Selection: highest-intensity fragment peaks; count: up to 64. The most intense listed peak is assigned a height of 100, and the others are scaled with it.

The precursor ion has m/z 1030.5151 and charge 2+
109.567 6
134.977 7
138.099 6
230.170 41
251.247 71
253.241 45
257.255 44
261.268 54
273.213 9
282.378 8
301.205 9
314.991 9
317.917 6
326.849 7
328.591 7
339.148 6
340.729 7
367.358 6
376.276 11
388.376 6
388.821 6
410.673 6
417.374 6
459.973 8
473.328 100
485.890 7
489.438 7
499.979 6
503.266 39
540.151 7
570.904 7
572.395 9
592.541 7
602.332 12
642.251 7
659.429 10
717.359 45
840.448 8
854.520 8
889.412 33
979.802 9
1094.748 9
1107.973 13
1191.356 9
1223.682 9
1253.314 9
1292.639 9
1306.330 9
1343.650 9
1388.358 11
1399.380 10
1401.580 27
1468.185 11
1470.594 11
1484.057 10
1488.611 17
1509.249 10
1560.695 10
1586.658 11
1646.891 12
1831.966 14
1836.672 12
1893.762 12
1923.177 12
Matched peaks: y1 +K(tmt) (376.276), y2 +P (473.328), y3 +V (572.395), y4 +S (659.429), y10 (1343.650), b1 +(tmt)-A (301.205), b3 +SD (503.266), b4 +V (602.332), b5 +N(deam) (717.359), b7 +GD (889.412), b11 (1401.580), b12 +S (1488.611), b12-H2O (1470.594), a1 (273.213), whole tag (230.170)
Assignment: (tmt)-ASDVN(deam)GDFSYDSVPK(tmt)
Estimated confidence: firm
Other candidates: nothing close
Elemental formula: C85[13C]8H140N18[15N]2O32 | Calculated monoisotopic mass: 2059.0152 Da | Precursor error: +0.2 ppm | Bonds covered: 9 of 14 | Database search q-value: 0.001

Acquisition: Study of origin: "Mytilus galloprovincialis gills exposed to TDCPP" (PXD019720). Sample origin: Mytilus galloprovincialis. Experimental condition: run type: fraction series; material: gills; mixed conditions: control, solvent control (acetone) and TDCPP 10 µg/L at 7 and 28 days; extract: high pH reversed-phase peptide fraction; fraction: fraction 2. Digestion of the proteins employed trypsin. The instrument used was LTQ Orbitrap Elite.